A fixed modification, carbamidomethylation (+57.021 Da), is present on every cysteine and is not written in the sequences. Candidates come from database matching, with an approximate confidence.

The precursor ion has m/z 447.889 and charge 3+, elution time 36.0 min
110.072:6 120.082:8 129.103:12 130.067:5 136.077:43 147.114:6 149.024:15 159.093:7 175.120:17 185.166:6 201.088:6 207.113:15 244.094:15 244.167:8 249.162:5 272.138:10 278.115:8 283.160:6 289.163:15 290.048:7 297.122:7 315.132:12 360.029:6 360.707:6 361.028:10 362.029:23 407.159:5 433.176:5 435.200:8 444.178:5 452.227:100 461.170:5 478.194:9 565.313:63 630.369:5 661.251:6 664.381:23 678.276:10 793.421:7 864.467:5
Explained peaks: {"y3": 452.227, "y4": 565.313, "immonium Y": 136.077, "y5": 664.381, "y1": 175.120, "a2": 207.113, "y2": 289.163, "int. NE": 244.094, "int. NEA": 315.132, "y2-NH3": 272.138, "b6": 678.276, "b4": 478.194, "int. YN": 278.115, "y3-NH3": 435.200, "y6": 793.421, "int. NEA-H2O": 297.122, "b6-NH3": 661.251, "y4^2": 283.160, "int. EA": 201.088, "b4-NH3": 461.170, "y7": 864.467, "int. NEAE": 444.178, "int. YNE": 407.159}
Putative peptide: AYNEAEVLYNR, 0.99
Monoisotopic mass: 1340.6361 Da | Backbone bonds with an ion: 7 of 10 | Stretches of unproven order: A1-E4

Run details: Sample species: Homo sapiens. Proteolysis was carried out with trypsin. The fragments were produced by HCD.